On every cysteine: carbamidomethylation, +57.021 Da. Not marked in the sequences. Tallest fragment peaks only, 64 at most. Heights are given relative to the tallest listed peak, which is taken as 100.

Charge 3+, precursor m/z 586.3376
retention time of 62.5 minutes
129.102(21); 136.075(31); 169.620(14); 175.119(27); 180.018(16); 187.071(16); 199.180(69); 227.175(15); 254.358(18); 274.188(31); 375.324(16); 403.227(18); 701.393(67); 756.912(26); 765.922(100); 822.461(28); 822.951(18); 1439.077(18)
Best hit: LIEPLRELFKDEVR
Confidence: 0.90
Could also be: none found
Calculated mass: 1755.9883 Da
Matched intensity: 70%
Cleavages seen: 6 of 13
Taxon: Aspergillus brasiliensis
Precursor neutral mass: 1755.991 Da
Order not fixed by the main ion series: P4-D11
What each peak is: 175.119 -> y1, 199.180 -> a2, 227.175 -> b2, 274.188 -> y2, 403.227 -> y3, 701.393 -> y11²⁺, 756.912 -> y12-H2O²⁺, 765.922 -> y12²⁺, 822.461 -> y13²⁺

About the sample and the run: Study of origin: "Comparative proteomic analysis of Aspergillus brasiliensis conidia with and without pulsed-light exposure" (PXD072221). The sample was taken from Aspergillus brasiliensis CBS 101740. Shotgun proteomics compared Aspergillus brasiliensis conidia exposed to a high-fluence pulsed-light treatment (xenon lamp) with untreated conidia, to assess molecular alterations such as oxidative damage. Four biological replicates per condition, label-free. The sample: strain: CBS 101740; material: conidia; treatment: pulsed light; dose: 1.24 J/cm2. The proteins had been digested by trypsin. For these measurements the instrument was Q Exactive HF.